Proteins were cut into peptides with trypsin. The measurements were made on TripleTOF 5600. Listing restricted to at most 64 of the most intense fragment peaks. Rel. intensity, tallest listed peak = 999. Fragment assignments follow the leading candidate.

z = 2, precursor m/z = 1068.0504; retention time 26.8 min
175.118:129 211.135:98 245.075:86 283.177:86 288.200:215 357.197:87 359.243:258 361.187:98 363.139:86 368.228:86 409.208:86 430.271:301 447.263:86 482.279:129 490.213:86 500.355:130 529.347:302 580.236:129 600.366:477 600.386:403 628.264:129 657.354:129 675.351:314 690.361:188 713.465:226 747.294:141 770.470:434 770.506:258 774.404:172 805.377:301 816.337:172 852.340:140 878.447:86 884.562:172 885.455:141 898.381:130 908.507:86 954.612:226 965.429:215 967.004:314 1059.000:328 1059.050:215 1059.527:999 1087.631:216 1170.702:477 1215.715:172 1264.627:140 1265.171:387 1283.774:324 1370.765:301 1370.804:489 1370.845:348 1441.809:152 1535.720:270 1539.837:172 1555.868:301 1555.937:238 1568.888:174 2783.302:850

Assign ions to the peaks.
m/z 175.118: y1
m/z 288.200: y2
m/z 359.243: y3
m/z 430.271: y4
m/z 529.347: y5
m/z 580.236: b5
m/z 600.386: y6
m/z 713.465: y7
m/z 747.294: b7-H2O
m/z 770.506: y8
m/z 852.340: b8
m/z 954.612: y10
m/z 965.429: b9
m/z 1059.050: parent-H2O++
m/z 1059.527: parent-NH3++
m/z 1170.702: y12
m/z 1283.774: y13
m/z 1370.804: y14
m/z 1441.809: y15
m/z 1535.720: b15
m/z 1555.868: y16

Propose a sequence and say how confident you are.
ESYAENASLTDALGIAVAALR - very high, 99%